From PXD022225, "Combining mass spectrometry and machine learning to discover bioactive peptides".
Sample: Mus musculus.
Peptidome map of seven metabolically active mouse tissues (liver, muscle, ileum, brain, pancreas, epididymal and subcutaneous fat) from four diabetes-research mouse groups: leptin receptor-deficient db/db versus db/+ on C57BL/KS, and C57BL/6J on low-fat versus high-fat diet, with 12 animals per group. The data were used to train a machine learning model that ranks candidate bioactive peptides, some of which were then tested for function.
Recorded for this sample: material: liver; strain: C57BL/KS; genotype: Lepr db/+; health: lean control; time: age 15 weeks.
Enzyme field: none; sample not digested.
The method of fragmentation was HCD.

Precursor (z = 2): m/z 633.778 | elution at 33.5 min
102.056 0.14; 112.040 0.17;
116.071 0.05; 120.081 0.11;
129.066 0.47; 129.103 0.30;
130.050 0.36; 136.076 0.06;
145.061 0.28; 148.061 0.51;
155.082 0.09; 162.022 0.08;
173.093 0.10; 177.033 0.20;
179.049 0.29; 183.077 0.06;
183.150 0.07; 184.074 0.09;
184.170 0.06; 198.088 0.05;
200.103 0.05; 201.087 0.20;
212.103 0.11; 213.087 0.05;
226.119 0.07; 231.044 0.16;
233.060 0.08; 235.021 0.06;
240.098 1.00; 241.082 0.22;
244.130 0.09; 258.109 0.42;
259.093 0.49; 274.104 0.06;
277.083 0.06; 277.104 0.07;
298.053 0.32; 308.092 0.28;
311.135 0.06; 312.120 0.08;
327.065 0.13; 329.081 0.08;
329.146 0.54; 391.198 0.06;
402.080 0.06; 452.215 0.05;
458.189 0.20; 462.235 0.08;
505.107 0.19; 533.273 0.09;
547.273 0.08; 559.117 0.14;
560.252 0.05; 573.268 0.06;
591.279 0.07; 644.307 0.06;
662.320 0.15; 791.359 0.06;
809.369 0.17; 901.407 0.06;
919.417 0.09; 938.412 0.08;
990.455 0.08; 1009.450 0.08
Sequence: [Acetyl]-SQAEFDKAAEE, high, 99%
PTMs: acetylation on the N-terminus | Calculated monoisotopic mass: 1265.5412 Da | Intensity explained: 55% | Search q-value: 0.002 | From protein: Acyl-CoA-binding protein (Dbi, P31786) | Species: Mus musculus
Annotated peaks:
- 148.061: y1
- 277.104: y2
- 547.273: y5
- 809.369: y7
- 938.412: y8
- 1009.450: y9
- 130.050: b1
- 258.109: b2
- 329.146: b3
- 458.189: b4
- 919.417: b8
- 990.455: b9
- 560.252: b10^2
- 259.093: y2-H2O
- 791.359: y7-H2O
- 240.098: b2-H2O
- 241.082: b2-NH3
- 311.135: b3-H2O
- 312.120: b3-NH3
- 901.407: b8-H2O
- 102.056: a1
- 173.093: internal-AE-CO
- 183.077: internal-AE-H2O
- 200.103: internal-QA
- 201.087: internal-AE
- 244.130: internal-DK
- 391.198: internal-FDK
- 462.235: internal-FDKA
- 120.081: immonium F